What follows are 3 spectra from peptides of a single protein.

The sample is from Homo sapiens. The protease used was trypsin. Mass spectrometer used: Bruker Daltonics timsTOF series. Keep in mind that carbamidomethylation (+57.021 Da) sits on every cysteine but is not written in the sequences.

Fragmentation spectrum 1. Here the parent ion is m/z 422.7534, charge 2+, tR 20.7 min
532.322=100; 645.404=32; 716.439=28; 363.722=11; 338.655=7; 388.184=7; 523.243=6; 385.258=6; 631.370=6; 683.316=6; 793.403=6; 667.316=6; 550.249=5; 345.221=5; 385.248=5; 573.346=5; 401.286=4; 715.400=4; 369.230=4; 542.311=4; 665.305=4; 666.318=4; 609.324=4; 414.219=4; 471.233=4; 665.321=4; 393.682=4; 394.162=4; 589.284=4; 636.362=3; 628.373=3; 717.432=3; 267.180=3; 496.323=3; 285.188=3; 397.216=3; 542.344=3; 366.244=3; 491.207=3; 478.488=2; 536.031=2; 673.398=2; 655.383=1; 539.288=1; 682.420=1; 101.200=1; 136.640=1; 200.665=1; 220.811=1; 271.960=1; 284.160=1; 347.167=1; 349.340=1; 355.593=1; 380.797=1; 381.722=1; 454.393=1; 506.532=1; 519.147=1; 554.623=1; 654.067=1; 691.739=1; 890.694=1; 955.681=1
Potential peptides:
1) GAALFLPR - 0.99
Labelled peaks: 385.258 (y3), 532.322 (y4), 573.346 (b6), 628.373 (y5-NH3), 645.404 (y5), 716.439 (y6)

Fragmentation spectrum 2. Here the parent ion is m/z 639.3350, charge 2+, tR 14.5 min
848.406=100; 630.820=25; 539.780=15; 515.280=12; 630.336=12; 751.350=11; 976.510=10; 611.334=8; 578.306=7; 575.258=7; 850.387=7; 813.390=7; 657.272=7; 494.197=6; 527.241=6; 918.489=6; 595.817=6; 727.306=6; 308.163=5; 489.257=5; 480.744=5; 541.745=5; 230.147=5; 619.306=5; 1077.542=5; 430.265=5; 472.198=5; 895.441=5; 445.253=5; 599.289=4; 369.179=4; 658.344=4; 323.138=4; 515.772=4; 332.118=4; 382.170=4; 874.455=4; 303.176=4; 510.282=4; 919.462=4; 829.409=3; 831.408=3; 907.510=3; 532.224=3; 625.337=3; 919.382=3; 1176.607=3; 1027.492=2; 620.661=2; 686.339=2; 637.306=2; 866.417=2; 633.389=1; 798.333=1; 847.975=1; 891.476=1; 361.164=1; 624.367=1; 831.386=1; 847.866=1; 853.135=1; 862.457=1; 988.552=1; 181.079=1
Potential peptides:
1) TVTKPNPSFMR - 0.99
Labelled peaks: 230.147 (internal TK), 430.265 (b4), 510.282 (b5-NH3), 619.306 (y5-H2O), 630.336 (precursor-H2O++), 630.820 (precursor-NH3++), 637.306 (y5), 751.350 (y6), 831.386 (y7-NH3), 848.406 (y7), 976.510 (y8), 1077.542 (y9), 1176.607 (y10)

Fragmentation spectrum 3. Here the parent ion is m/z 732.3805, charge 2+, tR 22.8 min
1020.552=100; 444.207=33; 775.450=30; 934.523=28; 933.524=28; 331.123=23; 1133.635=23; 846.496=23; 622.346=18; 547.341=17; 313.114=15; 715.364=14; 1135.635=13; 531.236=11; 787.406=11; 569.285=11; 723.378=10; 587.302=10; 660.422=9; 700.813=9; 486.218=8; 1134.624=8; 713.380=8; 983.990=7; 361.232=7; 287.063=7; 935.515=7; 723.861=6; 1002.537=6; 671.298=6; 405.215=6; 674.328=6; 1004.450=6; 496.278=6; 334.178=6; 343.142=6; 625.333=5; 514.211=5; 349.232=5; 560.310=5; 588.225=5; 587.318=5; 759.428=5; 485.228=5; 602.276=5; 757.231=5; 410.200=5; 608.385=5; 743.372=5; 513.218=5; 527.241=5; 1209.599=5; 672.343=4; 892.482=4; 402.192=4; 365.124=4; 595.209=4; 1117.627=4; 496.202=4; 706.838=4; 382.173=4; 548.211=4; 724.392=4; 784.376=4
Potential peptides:
1) DSQLSSADLSLISK - 0.99
Labelled peaks: 313.114 (b3-H2O), 331.123 (b3), 444.207 (b4), 514.211 (b5-NH3), 531.236 (b5), 547.341 (y5), 622.346 (y12-H2O++), 660.422 (y6), 671.298 (b7-H2O), 723.378 (precursor-H2O++), 723.861 (precursor-NH3++), 775.450 (y7), 846.496 (y8), 933.524 (y9), 934.523 (y9 iso1), 1002.537 (y10-H2O), 1004.450 (b10), 1020.552 (y10), 1133.635 (y11)

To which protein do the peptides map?
Protein phosphatase Slingshot homolog 2 (SSH2, Q76I76).

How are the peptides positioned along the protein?
GAALFLPR (46-53), TVTKPNPSFMR (427-437), DSQLSSADLSLISK (1178-1191).

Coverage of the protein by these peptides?
covered=33; length=1423 residues; coverage=2%